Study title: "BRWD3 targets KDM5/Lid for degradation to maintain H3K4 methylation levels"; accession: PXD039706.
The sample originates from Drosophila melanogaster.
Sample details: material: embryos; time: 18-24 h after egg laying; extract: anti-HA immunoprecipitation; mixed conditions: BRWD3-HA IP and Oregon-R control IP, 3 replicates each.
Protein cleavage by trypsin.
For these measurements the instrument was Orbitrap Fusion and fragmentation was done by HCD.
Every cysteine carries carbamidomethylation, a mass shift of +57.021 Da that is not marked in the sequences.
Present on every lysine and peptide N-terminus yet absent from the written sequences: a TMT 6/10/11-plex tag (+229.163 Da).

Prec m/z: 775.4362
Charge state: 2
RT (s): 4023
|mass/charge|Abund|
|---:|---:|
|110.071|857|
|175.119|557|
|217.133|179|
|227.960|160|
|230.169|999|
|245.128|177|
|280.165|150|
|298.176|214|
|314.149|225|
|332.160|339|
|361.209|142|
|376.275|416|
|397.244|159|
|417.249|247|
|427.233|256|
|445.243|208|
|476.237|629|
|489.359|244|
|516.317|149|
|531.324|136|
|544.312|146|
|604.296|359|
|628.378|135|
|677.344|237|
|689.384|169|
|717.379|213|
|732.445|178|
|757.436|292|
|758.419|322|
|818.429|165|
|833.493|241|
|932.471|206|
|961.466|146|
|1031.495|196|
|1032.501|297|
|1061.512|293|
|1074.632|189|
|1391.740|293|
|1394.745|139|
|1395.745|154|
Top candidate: MDQLTNQ[+0.9840]LK
Posterior probability: 98%
Other possibilities: none
Modifications: deamidation on Q7 | Explained intensity: 43% | Bonds covered: 8 of 8 | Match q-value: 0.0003 | Protein: Tropomyosin-2 (Tm2, P09491) | Species: Drosophila melanogaster | Observed mass: 1548.858 Da | Order not fixed by the main ion series: none
What each peak is: whole tag 230.169; b1 361.209; y1 376.275; y5(2+) 417.249; b2 476.237; y2 489.359; b3 604.296; a4 689.384; b4 717.379; y4 732.445; b5 818.429; y5 833.493; b6 932.471; b7 1061.512; y7 1074.632